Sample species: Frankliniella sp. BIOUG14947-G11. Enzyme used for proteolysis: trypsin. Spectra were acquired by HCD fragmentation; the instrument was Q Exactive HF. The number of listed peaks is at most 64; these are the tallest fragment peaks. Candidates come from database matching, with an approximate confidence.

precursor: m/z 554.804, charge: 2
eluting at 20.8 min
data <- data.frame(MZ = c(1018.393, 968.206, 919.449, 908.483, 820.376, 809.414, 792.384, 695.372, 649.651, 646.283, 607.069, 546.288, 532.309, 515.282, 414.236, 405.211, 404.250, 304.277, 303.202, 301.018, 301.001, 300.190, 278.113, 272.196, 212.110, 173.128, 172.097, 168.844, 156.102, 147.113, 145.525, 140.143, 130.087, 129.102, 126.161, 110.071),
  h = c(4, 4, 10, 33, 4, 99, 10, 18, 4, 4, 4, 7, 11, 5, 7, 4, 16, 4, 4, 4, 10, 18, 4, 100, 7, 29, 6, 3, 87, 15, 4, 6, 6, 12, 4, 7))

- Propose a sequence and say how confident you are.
  K(lac)VNYQTGVK
Confidence: 0.90

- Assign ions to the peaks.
  y_1-18 at 129.102, y_1-17 at 130.087, y_1 at 147.113, a_1 at 173.128, a_2 at 272.196, internal-NY at 278.113, b_2 at 300.190, y_3 at 303.202, y_4 at 404.250, y_7^2+ at 405.211, b_3 at 414.236, y_5-17 at 515.282, y_5 at 532.309, precursor-17^2+ at 546.288, y_6 at 695.372, y_7-17 at 792.384, y_7 at 809.414, y_8 at 908.483

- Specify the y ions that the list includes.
  y1, y3, y4, y5, y6, y7 and y8.

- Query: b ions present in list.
  b2 and b3.

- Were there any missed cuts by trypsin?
  Zero missed sites.